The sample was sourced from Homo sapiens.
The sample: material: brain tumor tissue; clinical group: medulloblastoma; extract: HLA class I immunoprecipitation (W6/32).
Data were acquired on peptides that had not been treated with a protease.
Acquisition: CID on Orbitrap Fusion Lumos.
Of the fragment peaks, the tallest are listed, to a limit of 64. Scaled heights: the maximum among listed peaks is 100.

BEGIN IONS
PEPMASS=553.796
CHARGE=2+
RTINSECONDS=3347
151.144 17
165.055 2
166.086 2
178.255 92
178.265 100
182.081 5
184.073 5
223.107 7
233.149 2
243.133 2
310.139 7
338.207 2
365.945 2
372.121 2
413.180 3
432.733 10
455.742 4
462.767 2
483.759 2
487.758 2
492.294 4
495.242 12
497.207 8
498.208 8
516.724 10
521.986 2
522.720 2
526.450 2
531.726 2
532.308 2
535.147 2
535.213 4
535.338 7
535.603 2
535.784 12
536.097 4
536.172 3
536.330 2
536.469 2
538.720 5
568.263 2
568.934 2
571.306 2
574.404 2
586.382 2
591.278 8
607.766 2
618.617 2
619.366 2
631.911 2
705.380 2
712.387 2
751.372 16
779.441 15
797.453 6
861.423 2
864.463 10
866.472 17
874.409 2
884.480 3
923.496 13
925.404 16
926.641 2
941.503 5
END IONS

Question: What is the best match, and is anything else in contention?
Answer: EIIGRDLSGF 99%

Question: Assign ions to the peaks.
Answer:
166.086 → y1
223.107 → y2
243.133 → b2
310.139 → y3
338.207 → b3-H2O
432.733 → y8++
751.372 → y7
779.441 → b7-H2O
797.453 → b7
864.463 → y8
866.472 → b8-H2O
884.480 → b8
923.496 → b9-H2O
941.503 → b9

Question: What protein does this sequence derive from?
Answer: Nuclear factor of activated T-cells, cytoplasmic 4 (NFATC4, Q14934), residues 883 to 892.

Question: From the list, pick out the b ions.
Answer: b2, b7, b8 and b9.